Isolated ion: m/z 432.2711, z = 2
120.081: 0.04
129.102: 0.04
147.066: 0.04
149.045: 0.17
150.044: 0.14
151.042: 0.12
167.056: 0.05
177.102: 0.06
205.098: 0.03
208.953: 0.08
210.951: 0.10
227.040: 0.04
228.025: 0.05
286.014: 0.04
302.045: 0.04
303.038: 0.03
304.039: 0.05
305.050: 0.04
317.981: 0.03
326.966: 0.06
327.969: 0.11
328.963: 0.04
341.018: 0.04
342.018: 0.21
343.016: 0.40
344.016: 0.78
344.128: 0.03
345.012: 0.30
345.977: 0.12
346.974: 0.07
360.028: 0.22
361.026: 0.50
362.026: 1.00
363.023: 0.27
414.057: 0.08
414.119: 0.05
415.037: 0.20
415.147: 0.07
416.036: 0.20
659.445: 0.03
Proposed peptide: GFTAVLKK (prob. 0.60)
Precursor neutral mass: 862.528 Da
Matched peaks:
177.102  a2
129.102  y1-H2O
120.081  F immonium
659.445  y6
205.098  b2

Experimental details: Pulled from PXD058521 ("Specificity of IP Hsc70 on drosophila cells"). This sample is of Drosophila melanogaster origin. enzyme=trypsin. Instrument: Q Exactive HF, HCD.